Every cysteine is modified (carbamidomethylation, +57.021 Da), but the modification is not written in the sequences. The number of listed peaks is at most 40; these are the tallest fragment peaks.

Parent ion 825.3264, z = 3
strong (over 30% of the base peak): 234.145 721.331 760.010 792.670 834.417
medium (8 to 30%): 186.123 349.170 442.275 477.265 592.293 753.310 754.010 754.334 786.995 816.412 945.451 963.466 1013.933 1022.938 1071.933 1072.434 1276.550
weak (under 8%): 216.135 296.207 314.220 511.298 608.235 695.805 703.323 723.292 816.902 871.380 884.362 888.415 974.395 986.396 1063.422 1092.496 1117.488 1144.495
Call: GKKQS[Phospho]FDDNDS[Phospho]EELEDKDSK 0.99
Formula: C94H150N26O48P2; Intensity explained: 74%; Bond coverage: 14 of 19; Protein match: Eukaryotic translation initiation factor 5B (EIF5B, O60841); Protein positions: 103-122
What each peak is:
b2	186.12
y2-H2O	216.14
y2	234.15
b3-H2O	296.21
b3	314.22
y3	349.17
b4	442.28
y4	477.27
b5-H3PO4	511.30
y5	592.29
b10²⁺	608.24
y12-H3PO4²⁺	695.81
y6-H2O	703.32
y6	721.33
y13-H3PO4²⁺	753.31
prec-H3PO4³⁺	792.67
y7-H2O	816.41
y7	834.42
b7	871.38
y15-H3PO4²⁺	884.36
b8-H3PO4	888.42
y8-H2O	945.45
y8	963.47
b8	986.40
b18-H3PO4²⁺	1071.93
b18-H3PO4²⁺ 13C	1072.43
y9	1092.50
b10-H3PO4	1117.49
y11-H3PO4	1276.55

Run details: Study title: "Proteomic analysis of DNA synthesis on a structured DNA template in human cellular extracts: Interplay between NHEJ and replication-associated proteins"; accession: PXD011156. Organism: Homo sapiens. The experiment used Q Exactive as its mass spectrometer.